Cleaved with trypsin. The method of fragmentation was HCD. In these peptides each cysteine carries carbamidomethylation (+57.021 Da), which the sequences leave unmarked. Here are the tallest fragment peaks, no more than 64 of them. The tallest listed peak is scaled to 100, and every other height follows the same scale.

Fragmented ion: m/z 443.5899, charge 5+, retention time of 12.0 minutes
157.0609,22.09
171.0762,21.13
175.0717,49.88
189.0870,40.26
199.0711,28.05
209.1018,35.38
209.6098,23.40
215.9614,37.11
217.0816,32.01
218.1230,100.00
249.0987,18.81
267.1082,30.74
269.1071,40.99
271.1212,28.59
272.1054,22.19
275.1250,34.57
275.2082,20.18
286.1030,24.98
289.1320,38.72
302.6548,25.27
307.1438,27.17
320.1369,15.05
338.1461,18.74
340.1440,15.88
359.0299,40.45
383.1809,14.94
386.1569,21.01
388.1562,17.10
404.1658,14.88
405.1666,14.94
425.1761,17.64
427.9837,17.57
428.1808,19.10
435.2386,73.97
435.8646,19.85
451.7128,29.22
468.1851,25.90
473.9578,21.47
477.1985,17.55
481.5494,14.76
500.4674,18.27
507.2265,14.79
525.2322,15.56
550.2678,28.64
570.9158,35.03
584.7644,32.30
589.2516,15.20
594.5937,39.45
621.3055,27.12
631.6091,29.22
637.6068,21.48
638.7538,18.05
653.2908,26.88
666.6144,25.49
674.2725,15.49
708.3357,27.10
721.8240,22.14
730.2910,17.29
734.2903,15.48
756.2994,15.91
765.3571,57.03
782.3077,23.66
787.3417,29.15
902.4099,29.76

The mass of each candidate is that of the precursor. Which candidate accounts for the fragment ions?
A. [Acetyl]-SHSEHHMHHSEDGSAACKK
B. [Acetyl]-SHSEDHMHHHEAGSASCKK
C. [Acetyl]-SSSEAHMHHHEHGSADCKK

C: [Acetyl]-SSSEAHMHHHEHGSADCKK. b and y ions with a match: 5 for A, 4 for B and 22 for C.

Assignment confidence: firm, 99%
What each peak is:
internal-SS-18: 157.0609
internal-SS: 175.0717
a2: 189.0870
b2-18: 199.0711
internal-AH: 209.1018
y3-17(2+): 209.6098
b2: 217.0816
y3(2+): 218.1230
internal-HE-18: 249.0987
internal-HE: 267.1082
internal-HM: 269.1071
internal-HH: 275.1250
y2: 275.2082
b3-18: 286.1030
internal-CK: 289.1320
internal-EAH-18: 320.1369
internal-EAH: 338.1461
internal-AHM: 340.1440
y7(2+): 383.1809
internal-HHE-18: 386.1569
internal-HHE: 404.1658
internal-SEAH: 425.1761
y3: 435.2386
y11(3+): 435.8646
y8(2+): 451.7128
y12(3+): 481.5494
y9-18(2+): 507.2265
y13(3+): 525.2322
y4: 550.2678
y14(3+): 570.9158
y10(2+): 584.7644
y15(3+): 594.5937
y5: 621.3055
y16(3+): 637.6068
y11(2+): 653.2908
y17(3+): 666.6144
y6: 708.3357
y12(2+): 721.8240
y7: 765.3571
y13(2+): 787.3417
y8: 902.4099